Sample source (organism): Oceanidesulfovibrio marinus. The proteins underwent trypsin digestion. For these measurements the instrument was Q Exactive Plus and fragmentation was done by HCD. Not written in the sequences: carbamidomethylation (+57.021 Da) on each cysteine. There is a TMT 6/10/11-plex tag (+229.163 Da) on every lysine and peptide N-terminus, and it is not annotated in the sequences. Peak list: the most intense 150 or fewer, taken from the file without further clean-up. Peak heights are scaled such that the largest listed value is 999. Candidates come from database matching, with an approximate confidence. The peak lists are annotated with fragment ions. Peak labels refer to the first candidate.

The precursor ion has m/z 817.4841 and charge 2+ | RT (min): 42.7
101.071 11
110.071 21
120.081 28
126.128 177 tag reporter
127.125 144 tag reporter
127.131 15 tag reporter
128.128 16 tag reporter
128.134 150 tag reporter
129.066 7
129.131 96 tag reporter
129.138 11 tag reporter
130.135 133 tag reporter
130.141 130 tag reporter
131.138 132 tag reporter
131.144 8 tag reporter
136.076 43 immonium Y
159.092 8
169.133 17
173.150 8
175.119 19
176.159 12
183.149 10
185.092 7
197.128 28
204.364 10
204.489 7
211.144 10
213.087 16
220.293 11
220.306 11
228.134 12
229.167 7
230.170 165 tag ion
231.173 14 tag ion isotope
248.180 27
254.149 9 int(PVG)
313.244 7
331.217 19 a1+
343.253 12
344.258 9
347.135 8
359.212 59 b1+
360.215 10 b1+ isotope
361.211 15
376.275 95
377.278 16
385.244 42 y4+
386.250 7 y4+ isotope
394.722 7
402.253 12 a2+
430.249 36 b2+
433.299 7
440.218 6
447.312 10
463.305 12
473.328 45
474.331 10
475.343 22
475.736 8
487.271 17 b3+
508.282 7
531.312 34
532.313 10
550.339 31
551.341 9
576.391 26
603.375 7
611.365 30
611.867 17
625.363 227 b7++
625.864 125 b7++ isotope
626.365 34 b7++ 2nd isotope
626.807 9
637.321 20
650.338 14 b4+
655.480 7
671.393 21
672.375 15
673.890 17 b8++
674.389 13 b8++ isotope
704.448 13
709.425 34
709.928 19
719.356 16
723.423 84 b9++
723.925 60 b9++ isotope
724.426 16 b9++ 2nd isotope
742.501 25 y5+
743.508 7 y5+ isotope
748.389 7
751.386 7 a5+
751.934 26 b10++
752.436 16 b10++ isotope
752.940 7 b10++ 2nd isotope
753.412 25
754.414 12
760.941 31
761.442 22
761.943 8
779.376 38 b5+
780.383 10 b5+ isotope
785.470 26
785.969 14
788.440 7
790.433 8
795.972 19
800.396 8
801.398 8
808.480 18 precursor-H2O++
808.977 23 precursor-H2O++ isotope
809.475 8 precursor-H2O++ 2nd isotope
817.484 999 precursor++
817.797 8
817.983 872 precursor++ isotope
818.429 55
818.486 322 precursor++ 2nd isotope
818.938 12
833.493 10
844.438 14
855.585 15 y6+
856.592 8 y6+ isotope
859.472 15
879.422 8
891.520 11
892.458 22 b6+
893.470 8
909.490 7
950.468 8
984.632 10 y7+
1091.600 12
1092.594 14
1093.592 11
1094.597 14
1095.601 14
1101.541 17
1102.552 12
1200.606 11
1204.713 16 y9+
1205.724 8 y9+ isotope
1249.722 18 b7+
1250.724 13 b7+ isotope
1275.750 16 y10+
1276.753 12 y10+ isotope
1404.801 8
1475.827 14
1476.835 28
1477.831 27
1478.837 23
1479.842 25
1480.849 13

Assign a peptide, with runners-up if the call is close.
EAGYELKPVGL
Probability: 99%

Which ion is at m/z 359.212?
The peak at m/z 359.212 comes from b1+, that is, the first residue (E), charge 1+.

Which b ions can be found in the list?
b1, b2, b3, b4, b5, b6, b7, b8, b9 and b10.

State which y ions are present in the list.
y4, y5, y6, y7, y9 and y10.